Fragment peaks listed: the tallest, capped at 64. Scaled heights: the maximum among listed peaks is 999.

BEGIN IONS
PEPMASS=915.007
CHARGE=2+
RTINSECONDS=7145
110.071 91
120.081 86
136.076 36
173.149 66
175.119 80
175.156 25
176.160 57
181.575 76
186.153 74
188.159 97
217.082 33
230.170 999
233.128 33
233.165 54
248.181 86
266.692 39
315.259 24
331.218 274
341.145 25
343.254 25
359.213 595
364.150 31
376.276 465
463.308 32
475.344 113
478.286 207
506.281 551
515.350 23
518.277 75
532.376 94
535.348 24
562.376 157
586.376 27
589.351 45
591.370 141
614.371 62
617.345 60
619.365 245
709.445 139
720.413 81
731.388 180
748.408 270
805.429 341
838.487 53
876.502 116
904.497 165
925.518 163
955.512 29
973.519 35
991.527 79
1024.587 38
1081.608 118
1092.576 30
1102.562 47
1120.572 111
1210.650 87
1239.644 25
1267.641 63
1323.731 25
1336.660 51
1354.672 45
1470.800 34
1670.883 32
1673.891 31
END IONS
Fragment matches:
120.08	imm(F)
217.08	int. SQ[Deamidated]
230.17	whole tag
331.22	a1
359.21	b1
364.15	int. SQ[Deamidated]F
376.28	y1
475.34	y2
478.29	a2
506.28	b2
562.38	y3
591.37	a3
619.37	b3
709.45	y4
720.41	a4
748.41	b4
805.43	b5
838.49	y5
876.50	a6
904.50	b6
925.52	y6
973.52	b7-H2O
991.53	b7
1024.59	y7
1081.61	y8
1092.58	a8
1102.56	b8-H2O
1120.57	b8
1210.65	y9
1239.64	a9
1267.64	b9
1323.73	y10
1336.66	b10-H2O
1354.67	b10
1470.80	y11
Peptide: [TMT6plex]-EFIEGVSQ[Deamidated]FSVK[TMT6plex]
Confidence: very strong
PTMs: a TMT 6/10/11-plex tag on the N-terminus, deamidation on Q8 and a TMT 6/10/11-plex tag on K12; Elemental formula: C79[13C]8H135N15[15N]2O25; Calculated monoisotopic mass: 1828.0024 Da; Explained intensity: 79%; Bond coverage: 11 of 11; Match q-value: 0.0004; Protein: Calcineurin subunit B type 1 (Ppp3r1, Q63810); Observed mass: 1827.999 Da; Residues whose order the peaks leave open: none

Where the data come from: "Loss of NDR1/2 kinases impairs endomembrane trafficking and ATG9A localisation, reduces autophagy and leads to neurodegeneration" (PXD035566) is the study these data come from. The biological material was derived from Mus musculus. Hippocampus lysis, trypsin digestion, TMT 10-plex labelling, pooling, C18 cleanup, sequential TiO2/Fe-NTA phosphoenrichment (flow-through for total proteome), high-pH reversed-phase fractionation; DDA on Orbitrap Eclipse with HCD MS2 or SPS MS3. Sample details: strain: C57BL/6J background; material: hippocampus; time: postnatal day 20; extract: total proteome (phospho-enrichment flow-through), high-pH reversed-phase fraction; tmt mix: 5 control and 5 Ndr1/2 double knockout hippocampi; fraction: high-pH fraction 4. The peptides come from proteins digested with trypsin. Tandem mass spectra were obtained on Orbitrap Eclipse by means of HCD fragmentation.